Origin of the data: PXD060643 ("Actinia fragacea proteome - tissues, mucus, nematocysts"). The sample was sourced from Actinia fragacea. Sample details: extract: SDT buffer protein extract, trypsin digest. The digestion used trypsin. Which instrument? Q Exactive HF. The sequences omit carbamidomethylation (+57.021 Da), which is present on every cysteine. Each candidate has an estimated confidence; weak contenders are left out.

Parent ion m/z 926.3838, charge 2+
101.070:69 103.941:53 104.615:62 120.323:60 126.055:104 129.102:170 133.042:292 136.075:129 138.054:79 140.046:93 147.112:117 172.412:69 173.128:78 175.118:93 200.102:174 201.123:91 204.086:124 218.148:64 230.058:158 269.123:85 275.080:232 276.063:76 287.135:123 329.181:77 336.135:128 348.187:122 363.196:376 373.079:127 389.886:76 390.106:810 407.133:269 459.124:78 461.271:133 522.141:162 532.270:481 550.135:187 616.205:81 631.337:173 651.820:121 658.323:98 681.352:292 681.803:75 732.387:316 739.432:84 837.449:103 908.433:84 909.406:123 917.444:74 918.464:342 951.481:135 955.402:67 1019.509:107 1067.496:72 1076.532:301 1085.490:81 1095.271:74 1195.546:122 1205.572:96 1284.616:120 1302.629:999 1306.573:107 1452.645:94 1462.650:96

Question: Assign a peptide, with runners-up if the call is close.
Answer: CNDCPEGTWTVGQEAK [confident, 99%]

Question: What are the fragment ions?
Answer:
101.070 imm Q
129.102 y1-H2O
133.042 a1
147.112 y1
201.123 y2-NH3
218.148 y2
275.080 b2
276.063 int DC
329.181 y3-H2O
373.079 b3-NH3
390.106 b3
522.141 a4
532.270 y5
550.135 b4
631.337 y6
651.820 y12²⁺
732.387 y7
918.464 y8
1019.509 y9
1076.532 y10
1205.572 y11
1284.616 y12-H2O
1302.629 y12
1462.650 y13

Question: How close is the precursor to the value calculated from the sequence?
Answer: The computed m/z is 926.3855; the error is therefore -1.8 ppm.

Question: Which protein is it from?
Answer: Sushi, von Willebrand factor type A, EGF and pentraxin domain-containing protein 1-like isoform X1 (LOC116286217, A0A6P8GYC5, Actinia tenebrosa), residues 996 to 1011.

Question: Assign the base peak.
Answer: For m/z 1302.629, the assignment is y12: the last 12 residues (PEGTWTVGQEAK), charge 1+.

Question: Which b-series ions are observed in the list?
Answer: b2, b3 and b4.